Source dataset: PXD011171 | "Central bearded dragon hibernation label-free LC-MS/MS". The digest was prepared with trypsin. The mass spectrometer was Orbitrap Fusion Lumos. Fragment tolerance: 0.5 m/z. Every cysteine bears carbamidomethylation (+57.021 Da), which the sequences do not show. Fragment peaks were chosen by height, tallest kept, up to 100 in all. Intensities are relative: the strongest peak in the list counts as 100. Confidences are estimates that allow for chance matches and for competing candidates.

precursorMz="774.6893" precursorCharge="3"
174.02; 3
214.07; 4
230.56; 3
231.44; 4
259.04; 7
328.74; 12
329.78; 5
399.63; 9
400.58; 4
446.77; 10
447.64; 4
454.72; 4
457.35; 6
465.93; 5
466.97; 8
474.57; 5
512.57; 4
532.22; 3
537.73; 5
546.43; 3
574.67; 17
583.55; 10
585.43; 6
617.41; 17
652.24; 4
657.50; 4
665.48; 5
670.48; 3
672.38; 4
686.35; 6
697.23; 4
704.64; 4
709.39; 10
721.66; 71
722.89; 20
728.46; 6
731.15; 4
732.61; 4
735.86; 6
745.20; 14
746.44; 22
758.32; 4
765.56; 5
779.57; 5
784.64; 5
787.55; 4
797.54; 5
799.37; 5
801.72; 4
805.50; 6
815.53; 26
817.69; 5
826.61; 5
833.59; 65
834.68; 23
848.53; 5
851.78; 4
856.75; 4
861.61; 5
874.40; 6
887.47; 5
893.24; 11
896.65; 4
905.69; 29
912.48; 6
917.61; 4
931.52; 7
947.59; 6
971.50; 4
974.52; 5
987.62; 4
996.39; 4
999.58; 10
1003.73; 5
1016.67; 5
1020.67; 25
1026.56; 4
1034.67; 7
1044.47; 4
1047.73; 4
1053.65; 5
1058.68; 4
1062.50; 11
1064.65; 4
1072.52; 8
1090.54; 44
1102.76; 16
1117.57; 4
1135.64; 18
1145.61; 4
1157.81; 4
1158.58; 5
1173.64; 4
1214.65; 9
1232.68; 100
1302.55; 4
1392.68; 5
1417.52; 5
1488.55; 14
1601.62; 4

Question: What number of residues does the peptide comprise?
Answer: Peptide length = 21 residues.

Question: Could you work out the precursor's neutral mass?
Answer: The expression (m/z − 1.00728) × 3 evaluates to 2321.046 Da.

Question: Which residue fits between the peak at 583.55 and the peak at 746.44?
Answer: Taking the difference yields 162.89, in agreement with tyrosine (Y), residue mass 163.06.

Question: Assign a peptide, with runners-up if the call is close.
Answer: TGSAHEYSPCPDDAIFQSLAR
How sure: firm

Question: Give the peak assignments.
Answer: 574.67 [y5]; 583.55 [b6]; 697.23 [y12^2]; 709.39 [b13^2]; 721.66 [y6]; 728.46 [b7-H2O]; 745.20 [b14^2]; 746.44 [b7]; 801.72 [b15^2]; 815.53 [b8-H2O]; 833.59 [b8]; 905.69 [y8]; 1020.67 [y9]; 1072.52 [b10-H2O]; 1090.54 [b10]; 1135.64 [y10]; 1232.68 [y11]; 1302.55 [b12]; 1392.68 [y12]; 1488.55 [b14]

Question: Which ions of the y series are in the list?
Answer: y5, y6, y8, y9, y10, y11 and y12.

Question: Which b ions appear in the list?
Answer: b6, b7, b8, b10, b12, b13, b14 and b15.

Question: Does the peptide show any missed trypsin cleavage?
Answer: No.

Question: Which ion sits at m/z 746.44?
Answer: Ion: b7. m/z: 746.44. Corresponds to the first 7 residues (TGSAHEY), charge 1+.